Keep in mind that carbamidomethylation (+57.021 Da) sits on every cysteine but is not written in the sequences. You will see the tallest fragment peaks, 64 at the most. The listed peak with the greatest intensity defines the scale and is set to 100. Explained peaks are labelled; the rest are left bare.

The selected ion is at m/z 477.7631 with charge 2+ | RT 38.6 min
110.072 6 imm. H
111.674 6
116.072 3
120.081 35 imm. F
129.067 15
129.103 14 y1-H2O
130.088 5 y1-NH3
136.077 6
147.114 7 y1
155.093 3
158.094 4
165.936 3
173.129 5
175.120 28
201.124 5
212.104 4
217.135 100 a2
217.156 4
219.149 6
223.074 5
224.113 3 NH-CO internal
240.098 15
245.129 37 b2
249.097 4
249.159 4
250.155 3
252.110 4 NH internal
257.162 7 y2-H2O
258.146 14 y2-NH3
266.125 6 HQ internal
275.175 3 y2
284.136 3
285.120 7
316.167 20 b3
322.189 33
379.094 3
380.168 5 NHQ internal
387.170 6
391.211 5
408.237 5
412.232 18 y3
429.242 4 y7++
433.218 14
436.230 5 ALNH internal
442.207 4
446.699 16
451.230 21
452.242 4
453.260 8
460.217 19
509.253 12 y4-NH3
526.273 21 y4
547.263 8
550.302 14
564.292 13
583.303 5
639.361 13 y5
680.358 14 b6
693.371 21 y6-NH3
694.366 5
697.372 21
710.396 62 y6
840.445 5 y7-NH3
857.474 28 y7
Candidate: PFALNHQK, 0.99
Modified residues: none
Chemical formula: C44H67N13O11
Calculated mass: 953.5083 Da
Mass error: +3.5 ppm
Matched intensity: 58%
Bonds covered: 7 of 7
Protein: E3 ubiquitin-protein transferase RMND5A (RMND5A, Q9H871)
Residues: 222-229
Species: Homo sapiens
Neutral mass: 953.512 Da
Residues the ladder does not order: none

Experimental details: The sample derives from Homo sapiens. Dissociation method: HCD.